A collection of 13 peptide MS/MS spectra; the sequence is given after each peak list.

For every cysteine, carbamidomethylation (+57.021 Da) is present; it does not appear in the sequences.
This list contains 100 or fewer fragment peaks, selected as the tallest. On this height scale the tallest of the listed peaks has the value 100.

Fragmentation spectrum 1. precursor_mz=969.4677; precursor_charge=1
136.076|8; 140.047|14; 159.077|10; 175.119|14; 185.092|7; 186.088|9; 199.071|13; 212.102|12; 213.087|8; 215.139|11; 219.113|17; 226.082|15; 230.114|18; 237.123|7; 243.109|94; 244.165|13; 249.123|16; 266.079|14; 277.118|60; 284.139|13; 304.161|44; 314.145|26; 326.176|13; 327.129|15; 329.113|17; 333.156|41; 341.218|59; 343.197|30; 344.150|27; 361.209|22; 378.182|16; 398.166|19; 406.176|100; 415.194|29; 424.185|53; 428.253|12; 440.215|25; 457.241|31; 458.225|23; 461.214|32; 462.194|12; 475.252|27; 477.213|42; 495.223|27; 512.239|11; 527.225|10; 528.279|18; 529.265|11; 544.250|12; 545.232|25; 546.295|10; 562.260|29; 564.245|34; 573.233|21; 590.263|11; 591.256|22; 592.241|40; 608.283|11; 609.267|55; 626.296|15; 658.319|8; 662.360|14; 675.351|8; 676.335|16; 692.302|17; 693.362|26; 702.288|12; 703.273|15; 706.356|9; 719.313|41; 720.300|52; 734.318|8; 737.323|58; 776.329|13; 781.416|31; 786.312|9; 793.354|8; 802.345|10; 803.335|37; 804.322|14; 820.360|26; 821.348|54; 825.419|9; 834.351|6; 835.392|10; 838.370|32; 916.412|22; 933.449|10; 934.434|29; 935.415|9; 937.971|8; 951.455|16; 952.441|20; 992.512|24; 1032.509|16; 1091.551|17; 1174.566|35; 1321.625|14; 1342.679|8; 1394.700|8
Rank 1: EFFANQTL (prob. 0.99)
Annotated peaks:
b2: 277.118
b6: 737.323
b5: 609.267
b7-17: 821.348
b3: 424.185
b6-17: 720.300
b4-18: 477.213
b6-18: 719.313
int FAN: 333.156
b5-17: 592.241
b7: 838.370
int FANQ: 461.214
y4-18: 457.241
y3-18: 343.197
int ANQT: 415.194
y4: 475.252
b4: 495.223
y6: 693.362
b7-18: 820.360
int ANQ: 314.145
y4-17: 458.225
b5-18: 591.256
y3: 361.209
parent-17: 952.441
y5-18: 528.279
parent-18: 951.455
a2: 249.123
y6-17: 676.335
y2-18: 215.139
y5-17: 529.265
y5: 546.295
y6-18: 675.351

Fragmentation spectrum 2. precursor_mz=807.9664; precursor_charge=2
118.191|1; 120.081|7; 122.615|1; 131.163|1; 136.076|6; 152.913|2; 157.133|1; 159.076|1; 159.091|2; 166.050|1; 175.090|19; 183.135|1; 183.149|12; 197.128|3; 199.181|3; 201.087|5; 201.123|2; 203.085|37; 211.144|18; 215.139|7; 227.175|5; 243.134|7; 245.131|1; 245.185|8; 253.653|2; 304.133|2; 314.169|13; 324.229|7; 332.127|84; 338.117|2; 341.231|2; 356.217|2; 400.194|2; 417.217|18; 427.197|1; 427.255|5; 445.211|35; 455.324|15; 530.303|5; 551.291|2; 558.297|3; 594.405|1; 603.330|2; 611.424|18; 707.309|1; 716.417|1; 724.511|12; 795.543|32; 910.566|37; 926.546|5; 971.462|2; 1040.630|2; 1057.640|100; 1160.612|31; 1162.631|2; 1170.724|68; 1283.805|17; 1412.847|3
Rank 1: MAEIIFDALRPLLL (prob. 0.99)
Annotated peaks:
y9: 1057.640
b3: 332.127
y10: 1170.724
b2: 203.085
y8: 910.566
b4: 445.211
y7: 795.543
b10: 1160.612
a2: 175.090
y5: 611.424
a4: 417.217
int PL: 211.144
y11: 1283.805
y4: 455.324
int AEI: 314.169
y6: 724.511
int PL-28: 183.149
y2: 245.185
int PLL: 324.229
int EI: 243.134
immonium F: 120.081
int EI-28: 215.139
int AE: 201.087
y2-18: 227.175
a5: 530.303
int AEII: 427.255
b5: 558.297
y12: 1412.847
a3: 304.133
int EII: 356.217
int ALR: 341.231
b4-18: 427.197

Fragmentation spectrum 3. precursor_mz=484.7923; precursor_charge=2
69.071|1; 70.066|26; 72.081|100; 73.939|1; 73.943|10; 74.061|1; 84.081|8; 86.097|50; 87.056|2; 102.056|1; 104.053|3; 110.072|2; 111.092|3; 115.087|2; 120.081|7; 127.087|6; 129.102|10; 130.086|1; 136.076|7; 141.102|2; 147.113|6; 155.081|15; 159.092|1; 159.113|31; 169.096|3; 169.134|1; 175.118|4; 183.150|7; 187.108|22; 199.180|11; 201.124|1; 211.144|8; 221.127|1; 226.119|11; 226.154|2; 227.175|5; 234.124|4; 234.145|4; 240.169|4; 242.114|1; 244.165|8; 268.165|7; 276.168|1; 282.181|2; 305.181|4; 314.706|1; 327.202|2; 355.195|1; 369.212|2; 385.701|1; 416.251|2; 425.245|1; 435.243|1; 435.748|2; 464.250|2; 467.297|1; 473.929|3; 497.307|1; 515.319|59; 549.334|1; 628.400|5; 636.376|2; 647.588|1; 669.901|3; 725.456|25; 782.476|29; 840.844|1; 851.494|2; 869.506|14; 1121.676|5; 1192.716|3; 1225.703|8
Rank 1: VSGPLPLASK (prob. 0.99)
Annotated peaks:
immonium V: 72.081
y5: 515.319
immonium L/I: 86.097
a2: 159.113
y8: 782.476
immonium P: 70.066
y7: 725.456
b2: 187.108
int GP: 155.081
y9: 869.506
b3-18: 226.119
y1-18: 129.102
immonium K-17: 84.081
int PL: 211.144
int GPL: 268.165
int PL-28: 183.150
y1: 147.113
int GP-28: 127.087
y6: 628.400
y3: 305.181
y2: 234.145
b2-18: 169.096
int PLA: 282.181
int PLAS: 369.212
y9-18: 851.494
int SGP: 242.114
y1-17: 130.086
y6^2: 314.706
int SGPL: 355.195
y5-18: 497.307

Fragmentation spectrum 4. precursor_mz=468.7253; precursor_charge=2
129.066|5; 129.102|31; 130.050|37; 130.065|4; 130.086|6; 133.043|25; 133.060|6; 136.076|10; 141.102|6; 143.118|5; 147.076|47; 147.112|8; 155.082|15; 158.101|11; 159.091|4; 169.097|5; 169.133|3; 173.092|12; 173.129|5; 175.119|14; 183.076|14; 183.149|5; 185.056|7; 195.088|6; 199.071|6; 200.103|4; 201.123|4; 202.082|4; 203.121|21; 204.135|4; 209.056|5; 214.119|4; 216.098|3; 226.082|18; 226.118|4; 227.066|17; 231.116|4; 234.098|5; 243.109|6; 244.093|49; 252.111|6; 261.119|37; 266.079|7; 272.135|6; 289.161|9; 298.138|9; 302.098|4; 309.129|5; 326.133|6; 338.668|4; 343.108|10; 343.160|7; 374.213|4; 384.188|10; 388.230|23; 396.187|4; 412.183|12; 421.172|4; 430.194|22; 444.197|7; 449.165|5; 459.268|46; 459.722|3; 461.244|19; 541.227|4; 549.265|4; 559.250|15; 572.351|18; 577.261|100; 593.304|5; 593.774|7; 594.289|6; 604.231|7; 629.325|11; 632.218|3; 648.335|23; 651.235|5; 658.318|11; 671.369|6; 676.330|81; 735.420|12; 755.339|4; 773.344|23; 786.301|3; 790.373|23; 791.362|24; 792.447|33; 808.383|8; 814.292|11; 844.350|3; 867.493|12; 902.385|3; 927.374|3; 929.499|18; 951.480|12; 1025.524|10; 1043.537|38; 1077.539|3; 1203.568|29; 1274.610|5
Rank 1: KGEDFVNQ (prob. 0.98)
Annotated peaks:
b5: 577.261
b6: 676.330
y2-17: 244.093
y1: 147.076
y2: 261.119
y1-17: 130.050
b7: 790.373
a6: 648.335
b7-17: 773.344
b4: 430.194
b5-18: 559.250
b4-18: 412.183
b6-18: 658.318
b3-17: 298.138
y3-17: 343.160
y2-18: 243.109
y1-18: 129.066
int GEDF: 449.165
b2-17: 169.097
a5: 549.265
int GED: 302.098
b6^2: 338.668
parent-18^2: 459.722

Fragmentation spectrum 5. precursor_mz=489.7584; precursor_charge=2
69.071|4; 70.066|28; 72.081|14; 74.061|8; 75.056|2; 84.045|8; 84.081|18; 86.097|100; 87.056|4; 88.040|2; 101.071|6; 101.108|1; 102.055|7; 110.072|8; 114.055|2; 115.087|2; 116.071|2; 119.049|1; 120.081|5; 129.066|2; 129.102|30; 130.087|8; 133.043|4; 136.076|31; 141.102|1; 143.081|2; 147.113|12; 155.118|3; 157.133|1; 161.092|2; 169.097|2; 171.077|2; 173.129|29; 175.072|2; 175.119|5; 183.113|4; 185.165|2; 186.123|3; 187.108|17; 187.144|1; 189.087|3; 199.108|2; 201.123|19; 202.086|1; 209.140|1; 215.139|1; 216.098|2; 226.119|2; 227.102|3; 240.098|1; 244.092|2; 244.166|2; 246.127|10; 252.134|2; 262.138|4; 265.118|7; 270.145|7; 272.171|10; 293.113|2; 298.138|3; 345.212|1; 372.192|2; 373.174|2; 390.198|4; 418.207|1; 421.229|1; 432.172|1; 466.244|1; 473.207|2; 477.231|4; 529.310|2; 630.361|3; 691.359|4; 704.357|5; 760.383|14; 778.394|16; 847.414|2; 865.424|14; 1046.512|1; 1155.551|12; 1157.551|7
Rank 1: ISSLTSQDK (prob. 0.99)
Annotated peaks:
immonium L/I: 86.097
y1-18: 129.102
a2: 173.129
b2: 201.123
immonium K-17: 84.081
y7: 778.394
y7-18: 760.383
y8: 865.424
y1: 147.113
y1-17: 130.087
immonium T: 74.061
immonium Q-17: 84.045
b3-18: 270.145
immonium Q: 101.071
y4: 477.231
b2-18: 183.113
y6: 691.359
y2: 262.138
y3: 390.198
int TS: 189.087
int TS-28: 161.092
y3-18: 372.192
y8-18: 847.414
immonium D: 88.040
int QD: 244.092
int SQ: 216.098
y3-17: 373.174
int SS: 175.072
int TS-18: 171.077
int LT-28: 187.144
int TSQD: 432.172
int LT: 215.139
immonium K: 101.108

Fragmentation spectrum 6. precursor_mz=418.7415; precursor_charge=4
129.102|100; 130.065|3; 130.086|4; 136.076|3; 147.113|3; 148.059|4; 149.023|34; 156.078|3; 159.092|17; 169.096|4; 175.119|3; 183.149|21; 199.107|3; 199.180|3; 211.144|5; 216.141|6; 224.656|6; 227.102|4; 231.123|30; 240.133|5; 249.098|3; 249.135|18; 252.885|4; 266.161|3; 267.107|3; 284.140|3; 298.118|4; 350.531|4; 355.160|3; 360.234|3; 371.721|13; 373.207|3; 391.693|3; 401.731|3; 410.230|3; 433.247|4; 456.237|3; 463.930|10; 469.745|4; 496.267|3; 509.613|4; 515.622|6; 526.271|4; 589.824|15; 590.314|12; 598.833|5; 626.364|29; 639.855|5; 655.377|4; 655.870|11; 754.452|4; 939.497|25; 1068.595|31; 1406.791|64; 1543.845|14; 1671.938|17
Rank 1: KHPLQWQKPRPEK (prob. 0.99)
Annotated peaks:
y1-18: 129.102
y11: 1406.791
y8: 1068.595
y5: 626.364
b2-17: 249.135
parent: 1671.938
immonium W: 159.092
y9-18^2: 589.824
y12: 1543.845
y9-17^2: 590.314
y9^2: 598.833
y6: 754.452
y1-17: 130.086
y7-17^2: 433.247
y10^2: 655.377
b2: 266.161
y3: 373.207
y1: 147.113

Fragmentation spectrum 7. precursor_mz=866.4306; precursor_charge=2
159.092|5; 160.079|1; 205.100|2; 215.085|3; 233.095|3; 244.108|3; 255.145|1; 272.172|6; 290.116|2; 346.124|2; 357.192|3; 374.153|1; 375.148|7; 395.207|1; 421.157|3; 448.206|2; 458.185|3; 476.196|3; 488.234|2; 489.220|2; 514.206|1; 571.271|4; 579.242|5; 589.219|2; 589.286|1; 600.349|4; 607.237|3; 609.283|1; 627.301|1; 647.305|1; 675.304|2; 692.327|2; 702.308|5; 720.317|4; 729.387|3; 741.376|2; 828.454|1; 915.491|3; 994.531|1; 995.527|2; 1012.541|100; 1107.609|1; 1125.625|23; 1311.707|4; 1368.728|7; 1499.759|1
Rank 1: MTMGWLPSVETNIPR (prob. 0.99)
Annotated peaks:
y9: 1012.541
y10: 1125.625
int MGW: 375.148
y12: 1368.728
y2: 272.172
a5: 579.242
immonium W: 159.092
b6-18: 702.308
y11: 1311.707
y5: 600.349
b6: 720.317
int GW: 244.108
y6: 729.387
b2-18: 215.085
b5: 607.237
y8: 915.491
b2: 233.095
b4: 421.157
int TMGW: 476.196
int GWL: 357.192
a2: 205.100
a6: 692.327
b5-18: 589.219
y13-18^2: 741.376
int TMG: 290.116
y9-17: 995.527
b3-18: 346.124
int MGWL: 488.234
y13: 1499.759
y7: 828.454
y9-18: 994.531
y10-18: 1107.609
y2-17: 255.145

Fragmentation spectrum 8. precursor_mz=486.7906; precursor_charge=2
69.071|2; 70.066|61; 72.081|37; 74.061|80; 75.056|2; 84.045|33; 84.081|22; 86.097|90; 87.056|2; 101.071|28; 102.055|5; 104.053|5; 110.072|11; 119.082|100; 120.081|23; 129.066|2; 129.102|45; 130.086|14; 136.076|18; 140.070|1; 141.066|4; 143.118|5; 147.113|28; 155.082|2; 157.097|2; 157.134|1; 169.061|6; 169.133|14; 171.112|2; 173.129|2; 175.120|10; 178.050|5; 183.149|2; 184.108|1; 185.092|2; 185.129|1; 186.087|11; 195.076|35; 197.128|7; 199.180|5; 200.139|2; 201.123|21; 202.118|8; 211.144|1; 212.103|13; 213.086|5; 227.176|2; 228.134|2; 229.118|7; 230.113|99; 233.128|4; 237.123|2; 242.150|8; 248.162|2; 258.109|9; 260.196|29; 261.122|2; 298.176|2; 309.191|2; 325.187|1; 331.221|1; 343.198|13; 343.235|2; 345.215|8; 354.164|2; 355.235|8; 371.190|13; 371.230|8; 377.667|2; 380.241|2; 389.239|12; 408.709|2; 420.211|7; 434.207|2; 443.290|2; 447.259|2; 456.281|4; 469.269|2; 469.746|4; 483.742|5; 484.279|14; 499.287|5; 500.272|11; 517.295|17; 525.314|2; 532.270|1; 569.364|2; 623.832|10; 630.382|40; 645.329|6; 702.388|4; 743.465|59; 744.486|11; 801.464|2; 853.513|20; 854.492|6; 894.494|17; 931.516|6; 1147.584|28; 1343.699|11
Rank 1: TQLLQELK (prob. 0.99)
Annotated peaks:
b2: 230.113
immonium L/I: 86.097
a1: 74.061
y6: 743.465
y1-18: 129.102
y5: 630.382
immonium E-18: 84.045
y2: 260.196
y1: 147.113
immonium Q: 101.071
immonium K-17: 84.081
y7-18: 853.513
y4: 517.295
int LLQE: 484.279
y1-17: 130.086
b3: 343.198
int LQE: 371.190
b2-18: 212.103
y3: 389.239
y4-17: 500.272
int QE: 258.109
y3-18: 371.230
a2: 202.118
int QL: 242.150
int QLL: 355.235
y7-17: 854.492
int LL-28: 199.180
y4-18: 499.287
immonium E: 102.055
b2-17: 213.086
b4: 456.281
int LL: 227.176
b3-18: 325.187

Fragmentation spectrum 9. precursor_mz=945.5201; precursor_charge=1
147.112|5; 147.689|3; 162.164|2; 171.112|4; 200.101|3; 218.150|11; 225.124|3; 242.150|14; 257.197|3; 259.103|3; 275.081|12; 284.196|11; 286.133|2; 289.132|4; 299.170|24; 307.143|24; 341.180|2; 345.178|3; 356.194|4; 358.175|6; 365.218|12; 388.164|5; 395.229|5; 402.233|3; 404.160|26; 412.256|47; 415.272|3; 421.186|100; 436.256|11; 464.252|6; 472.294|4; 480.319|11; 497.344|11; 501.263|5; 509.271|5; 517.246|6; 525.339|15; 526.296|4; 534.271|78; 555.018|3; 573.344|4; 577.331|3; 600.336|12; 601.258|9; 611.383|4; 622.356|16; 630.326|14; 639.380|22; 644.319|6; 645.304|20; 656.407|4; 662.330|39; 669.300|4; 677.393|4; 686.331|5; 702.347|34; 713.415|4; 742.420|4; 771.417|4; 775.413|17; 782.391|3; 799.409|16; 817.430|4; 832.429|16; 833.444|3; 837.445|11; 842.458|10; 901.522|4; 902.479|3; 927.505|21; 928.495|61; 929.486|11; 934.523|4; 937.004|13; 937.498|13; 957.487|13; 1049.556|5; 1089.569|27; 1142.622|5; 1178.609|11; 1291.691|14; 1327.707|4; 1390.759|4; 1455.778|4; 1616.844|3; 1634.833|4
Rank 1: IGIQLNCK (prob. 0.99)
Annotated peaks:
y3: 421.186
y4: 534.271
parent-17: 928.495
b4: 412.256
y5: 662.330
int GIQ: 299.170
y2: 307.143
b6: 639.380
parent-18: 927.505
y5-17: 645.304
y6: 775.413
b6-17: 622.356
y7: 832.429
b7: 799.409
b5: 525.339
int IQ: 242.150
int NC: 275.081
b3: 284.196
a5: 497.344
y4-17: 517.246
b4-17: 395.229
int LNC: 388.164
y1: 147.112
y2-18: 289.132
int QLN: 356.194
a6: 611.383
a7: 771.417
b2: 171.112
b7-17: 782.391

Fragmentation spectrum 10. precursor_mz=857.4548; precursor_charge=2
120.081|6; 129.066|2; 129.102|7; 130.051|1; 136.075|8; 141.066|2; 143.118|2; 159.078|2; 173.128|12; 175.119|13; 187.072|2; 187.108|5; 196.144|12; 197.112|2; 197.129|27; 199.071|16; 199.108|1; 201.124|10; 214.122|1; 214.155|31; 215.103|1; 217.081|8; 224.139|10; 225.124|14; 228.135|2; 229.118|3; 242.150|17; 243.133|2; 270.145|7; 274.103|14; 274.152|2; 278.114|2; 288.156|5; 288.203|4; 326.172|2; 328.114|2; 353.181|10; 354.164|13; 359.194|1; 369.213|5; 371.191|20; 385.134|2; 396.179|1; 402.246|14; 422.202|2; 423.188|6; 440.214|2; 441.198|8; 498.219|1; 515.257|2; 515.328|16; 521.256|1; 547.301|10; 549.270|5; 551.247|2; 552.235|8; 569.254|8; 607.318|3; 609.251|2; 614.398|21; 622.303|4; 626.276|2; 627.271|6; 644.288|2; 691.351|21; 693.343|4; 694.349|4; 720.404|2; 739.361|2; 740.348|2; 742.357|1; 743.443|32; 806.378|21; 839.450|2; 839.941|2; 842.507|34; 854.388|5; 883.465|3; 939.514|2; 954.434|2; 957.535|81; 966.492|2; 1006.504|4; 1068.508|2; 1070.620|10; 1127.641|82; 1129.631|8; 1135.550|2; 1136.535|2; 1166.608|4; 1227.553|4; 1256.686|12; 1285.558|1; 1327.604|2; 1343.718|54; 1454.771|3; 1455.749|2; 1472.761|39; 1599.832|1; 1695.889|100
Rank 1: QLESEGIDVEVLNLR (prob. 0.99)
Annotated peaks:
y10: 1127.641
y8: 957.535
y12: 1343.718
y13: 1472.761
y7: 842.507
y6: 743.443
a2: 214.155
y5: 614.398
b3: 371.191
b2: 242.150
y4: 515.328
int ES-18: 199.071
b2-17: 225.124
y3: 402.246
int SEG: 274.103
y1: 175.119
b3-17: 354.164
y11: 1256.686
b3-18: 353.181
b2-18: 224.139
y9: 1070.620
int ID-28: 201.124
int ES: 217.081
b5-18: 569.254
b4-17: 441.198
int DV-28: 187.108
b8-18: 854.388
y2: 288.203
int ID: 229.118
b4-18: 440.214
int LN: 228.135
b6-18: 626.276
b7-18: 739.361
b7-17: 740.348
int LE: 243.133
b6: 644.288
int EG-28: 159.078
b9-17: 954.434
int EG: 187.072
int DV: 215.103

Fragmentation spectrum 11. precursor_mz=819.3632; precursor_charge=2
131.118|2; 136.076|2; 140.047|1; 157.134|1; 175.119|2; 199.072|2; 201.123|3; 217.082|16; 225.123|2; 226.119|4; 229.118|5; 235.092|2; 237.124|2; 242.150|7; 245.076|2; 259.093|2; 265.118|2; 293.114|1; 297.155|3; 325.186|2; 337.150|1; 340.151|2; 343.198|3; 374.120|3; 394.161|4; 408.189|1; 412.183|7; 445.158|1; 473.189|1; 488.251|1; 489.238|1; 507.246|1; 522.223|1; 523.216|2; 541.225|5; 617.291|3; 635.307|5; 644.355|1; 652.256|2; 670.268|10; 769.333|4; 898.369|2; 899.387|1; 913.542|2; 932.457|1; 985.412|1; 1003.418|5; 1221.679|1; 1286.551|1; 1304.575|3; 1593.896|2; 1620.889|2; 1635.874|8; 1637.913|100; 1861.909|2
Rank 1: LQTYEPQADEEVES (prob. 0.90)
Annotated peaks:
y2-18: 217.082
int PQADEE: 670.268
int PQAD: 412.183
b2: 242.150
b5: 635.307
y9: 1003.418
int PQADE: 541.225
int TYE: 394.161
int PQA: 297.155
b5-18: 617.291
int DEE: 374.120
b3: 343.198
b11: 1304.575
y2: 235.092
b3-18: 325.186
b2-17: 225.123
immonium Y: 136.076
int QTYE: 522.223
b4-18: 488.251
int ADEE: 445.158
y9-18: 985.412
int DEEV: 473.189
b4-17: 489.238
b11-18: 1286.551

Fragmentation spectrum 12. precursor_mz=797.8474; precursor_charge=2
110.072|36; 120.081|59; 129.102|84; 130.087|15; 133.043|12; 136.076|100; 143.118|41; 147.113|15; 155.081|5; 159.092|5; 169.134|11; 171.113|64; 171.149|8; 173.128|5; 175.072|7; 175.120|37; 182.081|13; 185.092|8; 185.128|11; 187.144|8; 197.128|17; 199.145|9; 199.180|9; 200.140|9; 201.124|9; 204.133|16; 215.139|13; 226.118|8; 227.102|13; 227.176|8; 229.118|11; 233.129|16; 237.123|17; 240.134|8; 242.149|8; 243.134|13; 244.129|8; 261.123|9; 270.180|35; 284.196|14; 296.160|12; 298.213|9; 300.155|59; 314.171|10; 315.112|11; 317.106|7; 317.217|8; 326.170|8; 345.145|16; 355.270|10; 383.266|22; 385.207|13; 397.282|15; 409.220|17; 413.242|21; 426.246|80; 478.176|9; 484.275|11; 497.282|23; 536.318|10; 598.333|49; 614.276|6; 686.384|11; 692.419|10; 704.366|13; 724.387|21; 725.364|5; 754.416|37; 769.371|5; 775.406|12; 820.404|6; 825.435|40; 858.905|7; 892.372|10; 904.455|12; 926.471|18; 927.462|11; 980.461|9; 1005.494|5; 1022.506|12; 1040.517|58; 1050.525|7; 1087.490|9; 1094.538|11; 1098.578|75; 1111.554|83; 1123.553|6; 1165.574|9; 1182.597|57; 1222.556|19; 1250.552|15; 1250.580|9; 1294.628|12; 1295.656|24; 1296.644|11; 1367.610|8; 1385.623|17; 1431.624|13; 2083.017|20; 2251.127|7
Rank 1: YPGCWLDKETYY (prob. 0.90)
Annotated peaks:
immonium Y: 136.076
a10: 1222.556
y2: 345.145
a2: 233.129
b10: 1250.552
y11: 1431.624
y1: 182.081
immonium C(cam): 133.043
b7: 892.372
b4: 478.176
b2: 261.123
immonium W: 159.092

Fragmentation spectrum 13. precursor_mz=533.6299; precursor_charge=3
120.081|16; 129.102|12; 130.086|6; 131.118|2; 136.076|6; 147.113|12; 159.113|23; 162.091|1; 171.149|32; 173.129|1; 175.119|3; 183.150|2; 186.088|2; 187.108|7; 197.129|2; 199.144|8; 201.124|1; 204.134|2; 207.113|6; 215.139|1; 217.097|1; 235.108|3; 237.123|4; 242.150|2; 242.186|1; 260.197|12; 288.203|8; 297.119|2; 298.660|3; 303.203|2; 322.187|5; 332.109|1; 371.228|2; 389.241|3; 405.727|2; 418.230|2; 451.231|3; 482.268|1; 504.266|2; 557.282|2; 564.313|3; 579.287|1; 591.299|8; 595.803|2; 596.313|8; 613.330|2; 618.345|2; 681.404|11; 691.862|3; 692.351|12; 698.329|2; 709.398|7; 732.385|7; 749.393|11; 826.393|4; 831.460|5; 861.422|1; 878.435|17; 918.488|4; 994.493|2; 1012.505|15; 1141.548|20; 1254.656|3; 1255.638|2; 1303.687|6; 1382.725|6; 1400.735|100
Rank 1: VVPIRDNLTSDELK (prob. 0.99)
Annotated peaks:
y12: 1400.735
a2: 171.149
y6: 692.351
y1-18: 129.102
y1: 147.113
y2: 260.197
b2: 199.144
int PIRDN: 596.313
y5: 591.299
int PIRDNL: 709.398
y12-18: 1382.725
y11: 1303.687
y1-17: 130.086
y8-18^2: 451.231
y3: 389.241
y12-18^2: 691.862
y3-18: 371.228
y10^2: 595.803
y4: 504.266
int VP: 197.129
int SDE: 332.109
int LT: 215.139
y2-18: 242.186

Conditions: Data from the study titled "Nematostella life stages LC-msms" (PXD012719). The biological material was derived from Nematostella vectensis. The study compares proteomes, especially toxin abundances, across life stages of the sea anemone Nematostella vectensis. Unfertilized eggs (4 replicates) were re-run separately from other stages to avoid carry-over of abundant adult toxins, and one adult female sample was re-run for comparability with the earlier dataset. Eggs dejellied with cysteine; lysis in 8 M urea/ammonium bicarbonate, DTT/iodoacetamide, trypsin digestion, C18 StageTip desalting; nanoUHPLC 180-min gradient on 50 cm PepMap C18, Q Exactive Plus, data-dependent top-15 HCD. Peptides were generated by digestion with trypsin. Processing: isotope clusters collapsed and converted to charge 1; other peaks left as measured.